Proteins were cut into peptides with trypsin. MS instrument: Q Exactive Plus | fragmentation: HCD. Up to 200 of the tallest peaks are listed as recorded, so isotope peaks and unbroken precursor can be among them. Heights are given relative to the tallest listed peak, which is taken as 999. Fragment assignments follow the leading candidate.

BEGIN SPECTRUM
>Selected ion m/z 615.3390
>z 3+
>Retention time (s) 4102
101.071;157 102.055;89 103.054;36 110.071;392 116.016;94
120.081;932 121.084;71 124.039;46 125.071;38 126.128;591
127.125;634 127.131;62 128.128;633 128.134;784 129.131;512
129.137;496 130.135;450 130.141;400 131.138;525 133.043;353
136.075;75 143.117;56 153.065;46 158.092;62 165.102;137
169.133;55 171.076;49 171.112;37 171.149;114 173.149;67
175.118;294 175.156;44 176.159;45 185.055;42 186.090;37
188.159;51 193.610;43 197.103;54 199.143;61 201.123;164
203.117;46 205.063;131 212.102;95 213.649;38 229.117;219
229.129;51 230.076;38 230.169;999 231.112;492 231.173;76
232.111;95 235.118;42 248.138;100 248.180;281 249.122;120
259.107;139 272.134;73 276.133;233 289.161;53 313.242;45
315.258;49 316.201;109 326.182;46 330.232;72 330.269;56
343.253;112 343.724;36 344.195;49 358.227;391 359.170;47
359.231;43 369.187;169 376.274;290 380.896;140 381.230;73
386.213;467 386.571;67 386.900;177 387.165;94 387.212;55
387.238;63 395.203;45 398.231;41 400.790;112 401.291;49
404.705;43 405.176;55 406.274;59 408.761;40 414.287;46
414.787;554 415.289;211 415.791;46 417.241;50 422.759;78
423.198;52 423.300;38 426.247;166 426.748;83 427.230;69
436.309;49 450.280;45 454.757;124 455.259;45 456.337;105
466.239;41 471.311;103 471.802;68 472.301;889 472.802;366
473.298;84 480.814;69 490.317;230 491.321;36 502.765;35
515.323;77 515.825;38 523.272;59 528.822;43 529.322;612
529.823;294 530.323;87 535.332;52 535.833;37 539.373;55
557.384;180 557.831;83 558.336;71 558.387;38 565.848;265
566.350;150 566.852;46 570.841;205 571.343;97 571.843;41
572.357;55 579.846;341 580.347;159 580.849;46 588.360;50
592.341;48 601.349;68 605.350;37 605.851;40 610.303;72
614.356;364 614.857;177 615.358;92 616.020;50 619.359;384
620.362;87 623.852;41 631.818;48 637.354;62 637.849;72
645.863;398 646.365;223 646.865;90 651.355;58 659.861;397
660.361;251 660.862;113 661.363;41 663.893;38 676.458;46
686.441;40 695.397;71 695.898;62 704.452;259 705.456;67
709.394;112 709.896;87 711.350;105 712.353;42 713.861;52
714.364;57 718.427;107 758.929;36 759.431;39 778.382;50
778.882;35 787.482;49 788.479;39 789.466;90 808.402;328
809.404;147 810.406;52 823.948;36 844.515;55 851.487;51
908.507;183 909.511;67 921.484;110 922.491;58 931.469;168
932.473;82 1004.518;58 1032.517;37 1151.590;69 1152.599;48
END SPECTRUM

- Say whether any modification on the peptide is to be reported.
  The answer is yes: a TMT 6/10/11-plex tag on the N-terminus, oxidation on M5, oxidation on M7 and a TMT 6/10/11-plex tag on K12.

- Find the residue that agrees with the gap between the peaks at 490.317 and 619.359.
  Observed difference: 129.042. Matching residue: glutamate (E). Residue mass: 129.043.

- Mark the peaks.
  376.27 = y1 +K[TMT6plex] | 490.32 = y2 +N | 619.36 = y3 +E | 718.43 = y4 +V | 789.47 = y5 +A | 343.25 = b1 +[TMT6plex]-L | 456.34 = b2 +L | 557.38 = b3 +T | 704.45 = b4 +F | 851.49 = b5 +M[Oxidation] | 908.51 = b6 +G | 601.35 = y3-H2O | 539.37 = b3-H2O | 686.44 = b4-H2O | 844.52 = b6-CH4SO | 315.26 = a1 | 676.46 = a4 | 102.06 = imm E | 120.08 = imm F | 230.17 = tag ion | 126.13 = tag reporter | 127.13 = tag reporter | 127.13 = tag reporter | 128.13 = tag reporter | 128.13 = tag reporter | 129.13 = tag reporter | 129.14 = tag reporter | 130.14 = tag reporter | 130.14 = tag reporter | 131.14 = tag reporter | 121.08 = imm F iso1 | 231.17 = tag ion iso1 | 491.32 = y2 iso1 | 558.39 = b3 iso1 | 620.36 = y3 iso1 | 705.46 = b4 iso1 | 909.51 = b6 iso1

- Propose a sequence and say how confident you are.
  {"[TMT6plex]-LLTFM[Oxidation]GM[Oxidation]AVENK[TMT6plex]": "almost certain"}

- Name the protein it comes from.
  Eukaryotic translation initiation factor 3 subunit M (Eif3m, Q99JX4), residues 279 to 290.

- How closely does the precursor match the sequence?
  A theoretical m/z of 615.3403 puts the error at -2.0 ppm.